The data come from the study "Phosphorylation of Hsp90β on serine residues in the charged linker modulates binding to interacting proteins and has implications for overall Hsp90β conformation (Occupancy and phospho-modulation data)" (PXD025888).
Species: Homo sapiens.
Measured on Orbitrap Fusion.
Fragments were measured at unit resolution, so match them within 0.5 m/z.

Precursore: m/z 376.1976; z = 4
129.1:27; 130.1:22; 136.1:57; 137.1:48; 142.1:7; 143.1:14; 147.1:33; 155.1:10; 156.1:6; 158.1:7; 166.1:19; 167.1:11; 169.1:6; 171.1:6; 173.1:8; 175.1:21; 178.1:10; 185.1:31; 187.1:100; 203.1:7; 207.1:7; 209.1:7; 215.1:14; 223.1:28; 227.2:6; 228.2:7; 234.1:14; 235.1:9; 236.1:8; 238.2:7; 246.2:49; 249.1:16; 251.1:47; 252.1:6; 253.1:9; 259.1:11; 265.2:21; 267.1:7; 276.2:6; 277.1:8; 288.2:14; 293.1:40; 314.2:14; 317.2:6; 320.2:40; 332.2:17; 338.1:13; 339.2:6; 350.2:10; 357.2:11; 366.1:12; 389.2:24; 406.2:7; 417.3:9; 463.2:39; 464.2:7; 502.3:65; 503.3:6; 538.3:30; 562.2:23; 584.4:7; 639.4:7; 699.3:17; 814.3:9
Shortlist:
  TK(+8.01)AEHLDHVMFR(+10.01) [firm, 99%]
Modifications: a heavy SILAC label on K2 and a heavy SILAC label on R12
Molecular formula: C53[13C]12H102N14[15N]6O18S
Theoretical neutral mass: 1500.7626 Da
Error: -0.9 ppm
Source protein: Phosphoacetylglucosamine mutase (PGM3, O95394)
Location: 30-41
Precursor neutral mass: 1500.761 Da
Order not shown by the fragments: T1-K2, E4-H5
Explained peaks:
129.1:27 ?; 130.1:22 ?; 136.1:57 ?; 137.1:48 ?; 142.1:7 ?; 143.1:14 ?; 147.1:33 ?; 155.1:10 b3^2+; 156.1:6 ?; 158.1:7 ?; 166.1:19 ?; 167.1:11 ?; 169.1:6 ?; 171.1:6 ?; 173.1:8 ?; 175.1:21 ?; 178.1:10 ?; 185.1:31 y1; 187.1:100 ?; 203.1:7 ?; 207.1:7 ?; 209.1:7 ?; 215.1:14 ?; 223.1:28 ?; 227.2:6 ?; 228.2:7 ?; 234.1:14 ?; 235.1:9 ?; 236.1:8 ?; 238.2:7 b2; 246.2:49 ?; 249.1:16 ?; 251.1:47 ?; 252.1:6 ?; 253.1:9 ?; 259.1:11 ?; 265.2:21 ?; 267.1:7 ?; 276.2:6 ?; 277.1:8 ?; 288.2:14 b5^2+; 293.1:40 ?; 314.2:14 y2-H2O or b8^3+; 317.2:6 ?; 320.2:40 ?; 332.2:17 y2; 338.1:13 ?; 339.2:6 ?; 350.2:10 y5^2+; 357.2:11 ?; 366.1:12 ?; 389.2:24 ?; 406.2:7 ?; 417.3:9 ?; 463.2:39 y3; 464.2:7 ?; 502.3:65 ?; 503.3:6 ?; 538.3:30 ?; 562.2:23 y4; 584.4:7 ?; 639.4:7 ?; 699.3:17 y5; 814.3:9 y6